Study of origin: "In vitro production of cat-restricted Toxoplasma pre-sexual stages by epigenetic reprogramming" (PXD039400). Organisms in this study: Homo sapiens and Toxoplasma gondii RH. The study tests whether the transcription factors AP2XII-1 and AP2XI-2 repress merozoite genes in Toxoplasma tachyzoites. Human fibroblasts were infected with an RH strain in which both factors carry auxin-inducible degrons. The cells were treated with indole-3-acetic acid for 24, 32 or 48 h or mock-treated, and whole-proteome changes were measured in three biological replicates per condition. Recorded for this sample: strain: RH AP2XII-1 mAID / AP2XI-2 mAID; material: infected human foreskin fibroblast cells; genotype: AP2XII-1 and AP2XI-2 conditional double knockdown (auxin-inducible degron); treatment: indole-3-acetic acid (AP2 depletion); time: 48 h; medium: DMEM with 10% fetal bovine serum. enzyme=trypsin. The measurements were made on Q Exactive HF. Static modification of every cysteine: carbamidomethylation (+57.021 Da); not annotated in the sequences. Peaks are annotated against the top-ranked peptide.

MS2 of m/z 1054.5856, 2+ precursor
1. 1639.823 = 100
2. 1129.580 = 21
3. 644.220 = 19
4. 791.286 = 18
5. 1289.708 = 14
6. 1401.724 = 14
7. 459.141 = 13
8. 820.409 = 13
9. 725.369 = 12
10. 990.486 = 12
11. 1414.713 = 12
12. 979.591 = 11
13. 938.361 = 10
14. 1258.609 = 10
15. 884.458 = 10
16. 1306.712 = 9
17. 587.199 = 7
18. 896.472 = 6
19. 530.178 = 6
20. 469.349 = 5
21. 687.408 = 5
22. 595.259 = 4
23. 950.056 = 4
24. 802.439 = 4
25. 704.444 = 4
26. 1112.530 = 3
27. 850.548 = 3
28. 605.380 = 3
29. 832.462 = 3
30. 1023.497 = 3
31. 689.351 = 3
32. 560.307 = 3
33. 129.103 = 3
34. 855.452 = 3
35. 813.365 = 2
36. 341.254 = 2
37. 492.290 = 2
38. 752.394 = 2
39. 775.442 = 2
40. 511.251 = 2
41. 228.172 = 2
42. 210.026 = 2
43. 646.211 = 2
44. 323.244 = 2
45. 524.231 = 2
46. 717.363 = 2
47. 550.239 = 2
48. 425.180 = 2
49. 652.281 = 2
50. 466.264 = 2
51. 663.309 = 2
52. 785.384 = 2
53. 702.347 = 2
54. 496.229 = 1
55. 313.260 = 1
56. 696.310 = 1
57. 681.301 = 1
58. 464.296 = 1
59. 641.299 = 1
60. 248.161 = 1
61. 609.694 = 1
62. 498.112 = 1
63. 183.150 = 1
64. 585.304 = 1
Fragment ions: 560.307 [y5], 689.351 [y6], 802.439 [y7], 1129.580 [y10], 1258.609 [y11], 1414.713 [y13], 1639.823 [y15], 820.409 [y15++], 884.458 [y16++], 341.254 [b3], 469.349 [b4], 850.548 [b8], 979.591 [b9], 1306.712 [b12], 896.472 [b16++], 129.103 [y1-H2O], 1112.530 [y10-NH3], 323.244 [b3-H2O], 1289.708 [b12-NH3], 313.260 [a3], 228.172 [VK internal], 511.251 [PQGVE internal]
Interpretation: KIVKPQGVEPTEIENEVAK (very strong)
PTMs: none
Calculated mass: 2107.1525 Da
Matched intensity: 57%
Taxon: Toxoplasma gondii
Precursor neutral mass: 2107.157 Da